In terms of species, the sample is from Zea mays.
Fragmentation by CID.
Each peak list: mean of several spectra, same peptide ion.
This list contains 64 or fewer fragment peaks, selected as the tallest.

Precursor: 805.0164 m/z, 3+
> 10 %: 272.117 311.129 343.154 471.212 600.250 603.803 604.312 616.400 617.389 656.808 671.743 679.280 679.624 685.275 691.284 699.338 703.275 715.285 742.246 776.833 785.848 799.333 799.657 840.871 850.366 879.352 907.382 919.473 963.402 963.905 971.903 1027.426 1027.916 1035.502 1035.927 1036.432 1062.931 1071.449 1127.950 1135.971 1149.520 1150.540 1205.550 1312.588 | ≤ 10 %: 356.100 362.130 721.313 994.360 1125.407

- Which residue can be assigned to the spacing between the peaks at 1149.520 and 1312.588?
  Difference 163.068, in line with tyrosine (Y) (residue mass 163.063).

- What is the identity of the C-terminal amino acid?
  Lysine, written K.

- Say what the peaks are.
  272.117	b3
343.154	b4
471.212	b5
600.250	b6
616.400	y5
656.808	y11²⁺
715.285	b7
721.313	y12²⁺
776.833	y13-NH3²⁺
799.333	parent-NH3³⁺
799.657	parent-NH3³⁺+i
840.871	y14-H2O²⁺
907.382	y15²⁺
919.473	y8
963.402	y16-NH3²⁺
963.905	y16-NH3²⁺+i
971.903	y16²⁺
1027.426	y17-NH3²⁺
1027.916	y17-NH3²⁺+i
1035.927	y17²⁺
1036.432	y17²⁺+i
1062.931	y18-NH3²⁺
1071.449	y18²⁺
1125.407	b20-NH3²⁺
1135.971	y19²⁺
1149.520	y10
1150.540	y10+i
1312.588	y11

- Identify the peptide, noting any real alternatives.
  AAEAQEDEQEYDDGMDLDLKK [0.99]

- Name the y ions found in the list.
  y5, y8, y10, y11, y12, y15, y16, y17, y18 and y19.

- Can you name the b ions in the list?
  b3, b4, b5, b6 and b7.

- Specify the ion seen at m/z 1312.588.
  That's y11 at m/z 1312.588, in other words the last 11 residues (YDDGMDLDLKK), charge 1+.